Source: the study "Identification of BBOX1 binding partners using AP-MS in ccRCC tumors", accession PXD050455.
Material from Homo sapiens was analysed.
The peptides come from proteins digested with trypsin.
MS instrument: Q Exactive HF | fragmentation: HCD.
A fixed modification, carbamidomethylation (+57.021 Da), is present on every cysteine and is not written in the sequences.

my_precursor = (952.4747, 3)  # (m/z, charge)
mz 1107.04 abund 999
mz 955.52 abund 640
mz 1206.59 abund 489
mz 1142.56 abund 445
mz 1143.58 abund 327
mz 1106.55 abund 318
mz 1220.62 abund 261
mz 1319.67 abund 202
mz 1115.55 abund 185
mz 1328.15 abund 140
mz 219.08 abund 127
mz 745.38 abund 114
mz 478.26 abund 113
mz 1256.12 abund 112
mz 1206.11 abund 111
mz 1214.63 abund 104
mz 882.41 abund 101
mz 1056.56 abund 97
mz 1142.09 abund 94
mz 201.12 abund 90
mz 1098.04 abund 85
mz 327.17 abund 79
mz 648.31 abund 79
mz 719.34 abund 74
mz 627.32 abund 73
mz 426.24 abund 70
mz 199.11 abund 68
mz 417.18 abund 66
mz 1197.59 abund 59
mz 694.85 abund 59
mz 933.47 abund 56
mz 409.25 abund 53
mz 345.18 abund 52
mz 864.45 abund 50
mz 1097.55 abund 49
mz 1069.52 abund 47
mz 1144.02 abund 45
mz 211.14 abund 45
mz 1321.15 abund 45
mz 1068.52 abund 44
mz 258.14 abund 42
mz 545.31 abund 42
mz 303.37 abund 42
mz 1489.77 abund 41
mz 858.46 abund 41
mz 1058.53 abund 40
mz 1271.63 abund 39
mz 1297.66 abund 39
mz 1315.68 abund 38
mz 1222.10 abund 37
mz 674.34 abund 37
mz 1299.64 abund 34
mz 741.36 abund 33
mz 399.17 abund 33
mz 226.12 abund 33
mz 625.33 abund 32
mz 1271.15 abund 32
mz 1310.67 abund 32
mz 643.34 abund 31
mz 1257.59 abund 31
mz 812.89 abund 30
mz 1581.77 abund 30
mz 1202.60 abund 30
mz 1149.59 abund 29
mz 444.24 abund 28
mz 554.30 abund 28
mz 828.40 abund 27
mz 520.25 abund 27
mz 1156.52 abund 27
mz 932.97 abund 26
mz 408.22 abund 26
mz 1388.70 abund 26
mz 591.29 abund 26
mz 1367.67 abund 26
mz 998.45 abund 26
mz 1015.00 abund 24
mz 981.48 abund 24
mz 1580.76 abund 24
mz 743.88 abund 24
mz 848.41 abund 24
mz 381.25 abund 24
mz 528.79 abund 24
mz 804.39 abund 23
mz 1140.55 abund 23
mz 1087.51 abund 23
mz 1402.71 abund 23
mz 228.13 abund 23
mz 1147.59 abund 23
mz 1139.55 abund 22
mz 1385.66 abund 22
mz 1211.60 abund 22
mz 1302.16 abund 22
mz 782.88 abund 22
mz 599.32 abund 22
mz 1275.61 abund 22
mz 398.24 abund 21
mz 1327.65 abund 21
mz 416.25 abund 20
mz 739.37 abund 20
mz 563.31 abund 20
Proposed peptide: not identified